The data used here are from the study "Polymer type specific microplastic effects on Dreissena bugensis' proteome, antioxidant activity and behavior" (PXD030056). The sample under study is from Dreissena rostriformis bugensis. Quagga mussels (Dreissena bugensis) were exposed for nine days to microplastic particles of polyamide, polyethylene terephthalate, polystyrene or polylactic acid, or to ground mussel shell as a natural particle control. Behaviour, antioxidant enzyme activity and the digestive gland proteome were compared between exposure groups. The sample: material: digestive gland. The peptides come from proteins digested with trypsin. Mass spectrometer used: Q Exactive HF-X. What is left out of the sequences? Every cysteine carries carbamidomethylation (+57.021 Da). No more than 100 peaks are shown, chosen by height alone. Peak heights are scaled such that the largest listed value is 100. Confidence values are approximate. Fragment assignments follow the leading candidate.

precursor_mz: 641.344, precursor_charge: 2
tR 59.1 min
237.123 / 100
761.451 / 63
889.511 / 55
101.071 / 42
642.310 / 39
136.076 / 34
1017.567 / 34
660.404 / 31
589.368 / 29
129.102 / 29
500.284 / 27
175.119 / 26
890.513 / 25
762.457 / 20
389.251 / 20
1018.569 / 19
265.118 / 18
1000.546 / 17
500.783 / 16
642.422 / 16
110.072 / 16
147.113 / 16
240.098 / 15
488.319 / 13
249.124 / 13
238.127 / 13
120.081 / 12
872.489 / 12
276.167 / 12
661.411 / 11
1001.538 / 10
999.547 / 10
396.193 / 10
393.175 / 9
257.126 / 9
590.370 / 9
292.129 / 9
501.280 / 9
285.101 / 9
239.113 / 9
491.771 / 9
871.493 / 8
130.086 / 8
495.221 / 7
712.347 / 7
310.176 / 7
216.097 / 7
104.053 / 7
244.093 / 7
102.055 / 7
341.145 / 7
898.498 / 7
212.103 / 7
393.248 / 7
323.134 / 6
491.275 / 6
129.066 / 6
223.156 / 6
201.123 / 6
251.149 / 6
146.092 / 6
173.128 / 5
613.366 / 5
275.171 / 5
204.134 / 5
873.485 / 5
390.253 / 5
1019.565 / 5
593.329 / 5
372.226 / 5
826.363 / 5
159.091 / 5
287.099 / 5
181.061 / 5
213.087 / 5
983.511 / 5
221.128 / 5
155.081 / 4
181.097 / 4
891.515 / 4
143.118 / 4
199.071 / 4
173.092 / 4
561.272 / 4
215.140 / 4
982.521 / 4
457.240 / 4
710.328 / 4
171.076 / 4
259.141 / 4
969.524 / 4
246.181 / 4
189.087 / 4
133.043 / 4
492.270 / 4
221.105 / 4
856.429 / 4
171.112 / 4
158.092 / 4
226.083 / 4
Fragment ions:
175.119	y1 +R
276.167	y2 +T
389.251	y3 +L
488.319	y4 +V
589.368	y5 +T
660.404	y6 +A
761.451	y7 +T
889.511	y8 +Q
1017.567	y9 +Q
265.118	b2 +TY
393.175	b3 +Q
158.092	y1-17
259.141	y2-17
372.226	y3-17
871.493	y8-18
872.489	y8-17
1000.546	y9-17
500.284	y9-18^2+
237.123	a2
155.081	TA-18 internal
173.092	TA internal
173.128	TV-28 internal
201.123	TV internal
215.140	LT internal
257.126	QQ internal
292.129	YQ internal
101.071	imm(Q)
136.076	imm(Y)
238.127	a2 isotope
390.253	y3 isotope
500.783	y9-18^2+ isotope
501.280	y9-18^2+ 2nd isotope
590.370	y5 isotope
661.411	y6 isotope
762.457	y7 isotope
873.485	y8-17 isotope
890.513	y8 isotope
891.515	y8 2nd isotope
1018.569	y9 isotope
1019.565	y9 2nd isotope
Top candidate: TYQQTATVLTR
How sure: almost certain
Calculated mass: 1280.6725 Da
Intensity explained: 62%
Cleavages seen: 9 of 10
Protein: Transglutaminase-like domain-containing protein (DPMN_165243, A0A9D4EVQ6)
Residues: 982-992
Observed mass: 1280.673 Da